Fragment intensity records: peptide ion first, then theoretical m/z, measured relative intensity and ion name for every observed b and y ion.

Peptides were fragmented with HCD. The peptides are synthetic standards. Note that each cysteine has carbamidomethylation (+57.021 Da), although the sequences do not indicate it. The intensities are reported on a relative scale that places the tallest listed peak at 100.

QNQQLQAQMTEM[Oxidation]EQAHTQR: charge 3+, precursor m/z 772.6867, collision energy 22
243.109 17 b2
371.167 7 b3
612.310 6 b5
612.321 6 y5
623.778 5 y10^2+
689.298 9 y11^2+
753.327 19 y12^2+
788.846 79 y13^2+
852.875 100 y14^2+
909.417 60 y15^2+
973.446 36 y16^2+
1037.476 28 y17^2+

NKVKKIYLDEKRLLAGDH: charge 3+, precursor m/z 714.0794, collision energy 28
156.077 100 y1
243.145 50 b2
271.104 10 y2
328.125 12 y3
342.214 65 b3
391.219 3 y7^2+
399.162 17 y4
455.267 24 y8^2+
470.309 5 b4
494.321 2 b8^2+
512.246 3 y5
519.788 31 y9^2+
551.835 2 b9^2+
577.302 5 y10^2+
598.404 7 b5
625.330 4 y6
633.844 6 y11^2+
680.403 3 b11^2+
711.488 8 b6
715.375 26 y12^2+
771.917 36 y13^2+
781.432 5 y7
814.996 2 b13^2+
835.965 44 y14^2+
871.538 8 b14^2+
900.012 71 y15^2+
907.057 9 b15^2+
909.526 4 y8
935.567 5 b16^2+
949.547 54 y16^2+
987.635 3 b8
993.081 57 b17^2+
1038.569 4 y9
1102.662 11 b9
1153.596 7 y10
1231.704 4 b10
1266.680 4 y11
1429.743 4 y12

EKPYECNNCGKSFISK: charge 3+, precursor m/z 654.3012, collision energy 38
147.113 43 y1
234.145 100 y2
347.229 31 y3
494.297 15 y4
581.329 32 y5
657.800 26 y11^2+
722.321 26 y12^2+
766.446 26 y7
803.853 25 y13^2+
852.379 9 y14^2+
926.476 22 y8
1040.519 17 y9
1154.562 15 y10
1314.593 19 y11
1443.635 15 y12

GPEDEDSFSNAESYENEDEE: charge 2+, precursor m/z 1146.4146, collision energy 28
148.060 74 y1
155.081 43 b2
277.103 35 y2
392.130 69 y3
399.151 87 b4
521.173 41 y4
635.216 100 y5
643.221 85 b6
764.258 68 y6
877.321 66 b8
964.353 52 b9
1014.353 48 y8
1143.396 40 y9
1278.476 83 b12

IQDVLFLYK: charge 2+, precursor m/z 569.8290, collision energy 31
147.113 10 y1
242.150 30 b2
310.176 28 y2
342.210 1 y5^2+
357.177 14 b3
423.260 23 y3
456.245 4 b4
513.287 2 y8^2+
569.329 1 b5
570.329 31 y4
683.413 23 y5
716.398 3 b6
782.481 20 y6
897.508 100 y7
1025.567 31 y8

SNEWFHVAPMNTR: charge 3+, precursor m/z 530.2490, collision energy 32
175.119 4 y1
202.082 31 b2
261.129 1 y4^2+
276.167 3 y2
309.655 26 y5^2+
331.125 8 b3
345.174 2 y6^2+
390.210 14 y3
401.169 3 b6^2+
450.704 1 b7^2+
463.237 37 y8^2+
517.204 1 b4
521.250 17 y4
534.749 1 b9^2+
536.771 20 y9^2+
618.303 100 y5
629.811 12 y10^2+
664.273 1 b5
689.340 68 y6
694.332 19 y11^2+
751.354 6 y12^2+
788.408 41 y7
801.331 3 b6
900.400 2 b7
925.467 12 y8
971.437 1 b8
1072.536 3 y9
1258.615 1 y10

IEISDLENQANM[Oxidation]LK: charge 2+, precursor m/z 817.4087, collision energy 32
147.113 6 y1
243.134 100 b2
260.197 5 y2
356.218 9 b3
407.232 8 y3
443.250 3 b4
521.275 15 y4
538.774 1 y9^2+
558.277 11 b5
592.312 16 y5
639.803 1 y11^2+
671.361 1 b6
696.345 1 y12^2+
720.371 7 y6
834.414 20 y7
914.447 1 b8
963.456 20 y8
1042.505 1 b9
1076.541 10 y9
1113.542 1 b10
1191.567 11 y10
1278.599 24 y11
1391.683 9 y12
1520.726 1 y13

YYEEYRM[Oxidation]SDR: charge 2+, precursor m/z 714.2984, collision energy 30
175.119 100 y1
327.134 18 b2
377.178 4 y3
422.193 25 y6^2+
456.177 8 b3
486.714 17 y7^2+
524.213 2 y4
551.235 3 y8^2+
585.219 8 b4
632.767 2 y9^2+
904.384 10 b6
1253.478 39 b9

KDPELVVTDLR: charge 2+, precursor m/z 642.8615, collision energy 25
175.119 3 y1
244.129 39 b2
288.203 100 y2
341.182 1 b3
403.230 2 y3
470.225 5 b4
472.774 1 y8^2+
499.264 1 b9^2+
504.278 8 y4
521.301 64 y9^2+
555.806 1 b10^2+
578.814 14 y10^2+
583.309 9 b5
603.346 21 y5
682.377 8 b6
702.414 22 y6
781.445 5 b7
815.499 13 y7
882.493 1 b8
944.541 4 y8
997.520 51 b9
1041.594 70 y9
1110.604 1 b10
1156.621 23 y10

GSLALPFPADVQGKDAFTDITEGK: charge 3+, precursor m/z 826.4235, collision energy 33
145.061 2 b2
147.113 5 y1
204.134 18 y2
258.145 50 b3
329.182 88 b4
333.177 11 y3
434.225 28 y4
442.266 15 b5
547.309 13 y5
641.320 3 y12^2+
662.336 6 y6
705.349 2 y13^2+
754.883 6 y14^2+
763.383 8 y7
812.397 8 y15^2+
847.915 3 y16^2+
896.442 100 y17^2+
910.452 6 y8
969.976 16 y18^2+
981.489 9 y9
1018.502 67 y19^2+
1075.044 6 y20^2+
1096.516 10 y10
1110.563 2 y21^2+
1224.611 4 y11
1281.632 14 y12
1409.691 6 y13
1508.759 6 y14
1623.786 3 y15
1694.823 1 y16
1791.876 4 y17

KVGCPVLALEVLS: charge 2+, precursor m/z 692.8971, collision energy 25
106.050 1 y1
219.134 31 y2
228.171 1 b2
285.192 1 b3
318.202 5 y3
413.236 7 b8^2+
445.223 24 b4
447.245 3 y4
469.778 13 b9^2+
534.299 88 b10^2+
560.329 2 y5
583.834 100 b11^2+
631.366 3 y6
640.376 22 b12^2+
641.344 6 b6
744.450 1 y7
754.428 10 b7
825.465 13 b8
938.549 13 b9
1067.592 47 b10
1166.660 48 b11